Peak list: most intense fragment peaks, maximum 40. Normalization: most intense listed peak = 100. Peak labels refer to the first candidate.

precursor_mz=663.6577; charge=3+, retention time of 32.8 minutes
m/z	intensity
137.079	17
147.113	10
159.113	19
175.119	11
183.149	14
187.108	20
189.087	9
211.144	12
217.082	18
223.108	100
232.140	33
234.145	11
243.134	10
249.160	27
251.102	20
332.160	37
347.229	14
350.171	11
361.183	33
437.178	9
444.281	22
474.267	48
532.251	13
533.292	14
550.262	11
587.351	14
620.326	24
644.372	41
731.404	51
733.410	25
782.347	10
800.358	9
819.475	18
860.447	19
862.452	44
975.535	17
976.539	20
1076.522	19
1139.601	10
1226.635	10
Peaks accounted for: 175.12 -> y1 +R, 232.14 -> y2 +G, 361.18 -> y3 +E, 474.27 -> y4 +I, 587.35 -> y5 +L, 644.37 -> y6 +G, 731.40 -> y7 +S, 860.45 -> y8 +E, 1076.52 -> y10 +SE, 251.10 -> b2 +SY, 800.36 -> b7, 782.35 -> b7-H2O, 223.11 -> a2, 189.09 -> internal SE-CO, 217.08 -> internal SE, 243.13 -> internal IE, 437.18 -> internal PDHS, 550.26 -> internal PDHSI
Sequence: SYPDHSIISEESGLIEGR, near certain
PTMs: none; Formula: C85H133N23O32; Calculated monoisotopic mass: 1987.9487 Da; Error: +1.3 ppm; Share of listed intensity explained: 53%; Bonds covered: 11 of 17; From protein: Inositol-1-monophosphatase (suhB, B6EGX2)

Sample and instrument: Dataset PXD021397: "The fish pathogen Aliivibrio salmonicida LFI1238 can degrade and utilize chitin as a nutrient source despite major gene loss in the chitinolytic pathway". Derived from Aliivibrio salmonicida LFI1238. Conditions of this sample: strain: LFI1238; medium: minimal medium with 1% beta-chitin as sole carbon source; time: mid-exponential phase. Proteins were subjected to digestion with trypsin. Mass spectrometer Q Exactive, fragmentation HCD.